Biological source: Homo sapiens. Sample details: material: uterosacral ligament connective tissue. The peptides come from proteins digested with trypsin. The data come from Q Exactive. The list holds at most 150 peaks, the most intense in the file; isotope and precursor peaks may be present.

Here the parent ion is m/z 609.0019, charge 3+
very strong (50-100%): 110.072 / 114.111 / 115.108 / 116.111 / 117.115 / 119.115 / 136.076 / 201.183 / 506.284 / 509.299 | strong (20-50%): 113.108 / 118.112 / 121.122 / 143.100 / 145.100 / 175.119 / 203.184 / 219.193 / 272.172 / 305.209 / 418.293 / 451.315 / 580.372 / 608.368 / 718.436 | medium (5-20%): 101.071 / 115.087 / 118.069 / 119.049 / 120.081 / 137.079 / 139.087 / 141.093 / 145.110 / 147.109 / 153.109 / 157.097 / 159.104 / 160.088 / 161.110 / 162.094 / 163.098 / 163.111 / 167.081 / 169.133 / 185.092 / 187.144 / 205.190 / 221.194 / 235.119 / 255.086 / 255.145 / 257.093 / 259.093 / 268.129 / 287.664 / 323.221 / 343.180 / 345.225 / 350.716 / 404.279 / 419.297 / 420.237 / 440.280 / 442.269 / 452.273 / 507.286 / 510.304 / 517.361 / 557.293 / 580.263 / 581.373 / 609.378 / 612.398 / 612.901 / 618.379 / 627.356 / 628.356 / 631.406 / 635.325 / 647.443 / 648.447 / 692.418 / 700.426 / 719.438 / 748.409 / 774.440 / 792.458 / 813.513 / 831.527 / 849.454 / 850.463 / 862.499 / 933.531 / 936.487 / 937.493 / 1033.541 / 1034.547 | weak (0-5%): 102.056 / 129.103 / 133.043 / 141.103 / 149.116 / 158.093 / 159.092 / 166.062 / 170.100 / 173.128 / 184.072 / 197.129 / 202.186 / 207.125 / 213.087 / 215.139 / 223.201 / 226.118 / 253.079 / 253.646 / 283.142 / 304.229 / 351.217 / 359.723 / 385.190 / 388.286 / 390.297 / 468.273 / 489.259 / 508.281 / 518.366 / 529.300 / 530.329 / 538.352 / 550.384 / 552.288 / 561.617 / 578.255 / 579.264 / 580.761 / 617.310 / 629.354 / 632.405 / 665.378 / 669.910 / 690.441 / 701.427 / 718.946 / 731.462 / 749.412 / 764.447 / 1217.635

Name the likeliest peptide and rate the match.
[iTRAQ8plex]-FGVPSPSTLEPHPR
ID confidence: 99%

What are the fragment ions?
immonium E 102.06
immonium H 110.07
tag reporter 113.11
tag reporter 114.11
tag reporter 115.11
tag reporter 116.11
tag reporter 117.12
tag reporter 118.11
tag reporter 119.12
tag reporter 121.12
y1-NH3 158.09
y1 175.12
y4++ 253.65
y2-NH3 255.15
y2 272.17
y4-NH3 489.26
y4 506.28
y4 iso1 507.29
b2 509.30
b2 iso1 510.30
a3 580.37
a3 iso1 581.37
y5-H2O 617.31
y5 635.33
y6 748.41
y6 iso1 749.41
b5-H2O 774.44
b5 792.46
y7 849.45
y7 iso1 850.46
y8 936.49
y8 iso1 937.49
y9 1033.54
y9 iso1 1034.55
y11 1217.64

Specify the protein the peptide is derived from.
Putative tenascin-XA (TNXA, Q16473), residues 177 to 190; the same sequence is also encoded elsewhere (other genes: 1).

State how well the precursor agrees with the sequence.
Theoretical m/z = 609.0018, thus error = +0.1 ppm.

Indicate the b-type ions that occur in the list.
b2 and b5.